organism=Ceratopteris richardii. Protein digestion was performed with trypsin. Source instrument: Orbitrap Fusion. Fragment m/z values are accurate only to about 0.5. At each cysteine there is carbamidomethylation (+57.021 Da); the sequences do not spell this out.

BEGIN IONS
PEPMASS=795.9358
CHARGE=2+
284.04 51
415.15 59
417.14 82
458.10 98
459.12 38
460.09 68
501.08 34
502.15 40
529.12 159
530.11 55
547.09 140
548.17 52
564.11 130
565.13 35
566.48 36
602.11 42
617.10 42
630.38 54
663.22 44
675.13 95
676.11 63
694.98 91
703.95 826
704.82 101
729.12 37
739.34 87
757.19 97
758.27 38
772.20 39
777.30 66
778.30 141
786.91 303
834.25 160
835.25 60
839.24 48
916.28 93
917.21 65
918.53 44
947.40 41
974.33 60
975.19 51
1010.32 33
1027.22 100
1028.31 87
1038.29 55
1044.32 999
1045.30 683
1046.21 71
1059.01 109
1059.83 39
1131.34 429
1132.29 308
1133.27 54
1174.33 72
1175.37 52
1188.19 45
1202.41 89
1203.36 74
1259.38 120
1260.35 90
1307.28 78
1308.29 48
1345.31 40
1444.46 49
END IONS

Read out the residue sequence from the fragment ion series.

With a charge of 2+, the precursor at m/z 795.9358 amounts to 1589.857 Da as a neutral molecule.

Reading the y ions from the C-terminus, with water plus a proton (19.018) as the start:
y? 417.14: +398.12 = a gap, left open
y? 564.11: +146.97 = F
y? 663.22: +99.11 = V
y? 777.30: +114.08 = N
y? 834.25: +56.95 = G
y? 947.40: +113.15 = L/I
y? 1044.32: +96.92 = P
y? 1131.34: +87.02 = S
y? 1202.41: +71.07 = A
y? 1259.38: +56.97 = G
From the last y ion to the intact peptide (MH+): 331.48 = a gap, left open

Stepping through the b ions from the N-terminus, beginning from a proton (1.007):
b? 460.09: +459.08 = a gap, left open
b? 547.09: +87.00 = S
b? 757.19: +210.10 = a gap that fits L/I + P (order open)
b? 1027.22: +270.03 = a gap that fits N + R (order open)
b? 1174.33: +147.11 = F
b? 1444.46: +270.13 = a gap that fits N + R (order open)
Step from the last b ion to MH+ less water: 128.39 = K/Q

That gives [331.48 Da]GASPLGNVF[270.13 Da](K/Q); these steps do not settle the rest. Any L could be I.

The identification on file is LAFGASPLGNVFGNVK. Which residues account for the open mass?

331.48 Da is LAF, whose residues add up to 331.190.
270.13 Da is GNV, whose residues add up to 270.133.
Calculated mass 1589.857 Da; observed 1589.857 Da.

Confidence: 0.99
Interpreted peaks: 417.14: y4; 460.09: b5; 529.12: b6-18; 530.11: b6-18 isotope; 547.09: b6; 548.17: b6 isotope; 564.11: y5; 565.13: y5 isotope; 663.22: y6; 703.95: y14^2; 739.34: y15^2 or b8-18; 757.19: b8; 758.27: b8 isotope; 777.30: y7; 786.91: prec-18^2; 834.25: y8; 835.25: y8 isotope; 947.40: y9; 1010.32: b11-17; 1027.22: b11; 1044.32: y10; 1045.30: y10 isotope; 1131.34: y11; 1132.29: y11 isotope; 1174.33: b12; 1175.37: b12 isotope; 1202.41: y12; 1203.36: y12 isotope; 1259.38: y13; 1260.35: y13 isotope; 1444.46: b15